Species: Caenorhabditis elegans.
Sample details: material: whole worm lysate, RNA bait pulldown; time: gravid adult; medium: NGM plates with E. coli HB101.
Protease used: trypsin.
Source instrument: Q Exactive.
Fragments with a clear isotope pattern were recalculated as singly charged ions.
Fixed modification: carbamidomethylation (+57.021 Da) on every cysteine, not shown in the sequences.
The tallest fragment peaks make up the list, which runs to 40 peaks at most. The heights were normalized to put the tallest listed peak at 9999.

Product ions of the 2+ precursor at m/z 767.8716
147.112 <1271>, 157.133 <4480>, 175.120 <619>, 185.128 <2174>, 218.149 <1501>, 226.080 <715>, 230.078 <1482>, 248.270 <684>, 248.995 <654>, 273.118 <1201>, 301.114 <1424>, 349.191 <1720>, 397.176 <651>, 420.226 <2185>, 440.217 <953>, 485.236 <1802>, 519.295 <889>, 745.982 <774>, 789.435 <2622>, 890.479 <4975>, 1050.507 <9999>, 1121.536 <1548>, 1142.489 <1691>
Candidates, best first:
1. ALDNACTAAQVAMAK	high
Elemental formula: C62H107N19O22S2; Monoisotopic mass: 1533.7279 Da; Matched intensity: 84%; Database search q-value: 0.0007; Protein match: Acetyl-CoA carboxylase (pod-2, H2L0M0); Measured neutral mass: 1533.729 Da; Specificity: one end was not made by the enzyme; Residues the ladder does not order: A1-L2, D3-N4, A8-Q10
Peak labels: 147.112 y1, 218.149 y2, 349.191 y3, 420.226 y4, 519.295 y5, 789.435 y8, 890.479 y9, 1050.507 y10, 1121.536 y11, 185.128 b2, 485.236 b5, 397.176 b4-NH3, 157.133 a2, 230.078 DN internal, 301.114 DNA internal